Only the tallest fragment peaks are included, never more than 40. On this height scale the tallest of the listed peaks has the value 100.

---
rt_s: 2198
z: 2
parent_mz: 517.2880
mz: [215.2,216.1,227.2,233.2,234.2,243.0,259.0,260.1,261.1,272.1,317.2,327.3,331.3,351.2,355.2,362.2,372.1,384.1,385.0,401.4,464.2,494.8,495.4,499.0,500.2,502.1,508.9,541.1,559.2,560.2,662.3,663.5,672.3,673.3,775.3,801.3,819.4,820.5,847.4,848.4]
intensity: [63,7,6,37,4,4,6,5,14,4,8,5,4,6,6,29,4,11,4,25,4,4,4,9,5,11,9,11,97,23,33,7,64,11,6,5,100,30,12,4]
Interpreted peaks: 502.1 [y_4], 559.2 [y_5 +G], 672.3 [y_6 +I], 819.4 [y_7 +F], 215.2 [b_2 +TL], 362.2 [b_3 +F], 384.1 [y_3-17], 541.1 [y_5-18], 801.3 [y_7-18], 401.4 [y_3 or y_7-18^2+], 385.0 [y_3-17 M+1], 560.2 [y_5 M+1], 673.3 [y_6 M+1], 820.5 [y_7 M+1]
Interpretation: TLFIGTPER
Probability correct: 0.99
PTMs: none
Molecular formula: C47H76N12O14
Theoretical neutral mass: 1032.5604 Da
Error: +1.0 ppm
Matched intensity: 69%
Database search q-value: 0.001
Taxon: Bacillus subtilis
Observed mass: 1032.561 Da
Stretches of unproven order: T1-L2, T6-R9

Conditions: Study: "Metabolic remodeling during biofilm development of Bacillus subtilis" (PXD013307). The biological source of the sample is Bacillus subtilis subsp. subtilis NCIB 3610 = ATCC 6051 = DSM 10. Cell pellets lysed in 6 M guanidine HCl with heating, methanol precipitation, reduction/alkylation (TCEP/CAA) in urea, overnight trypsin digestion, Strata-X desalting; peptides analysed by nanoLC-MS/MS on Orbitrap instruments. Recorded for this sample: strain: NCIB 3610; material: pellicle biofilm cells; time: 28 h. Peptides were produced with trypsin as the protease. Fragmentation: HCD. Fragment m/z values are accurate only to about 0.5.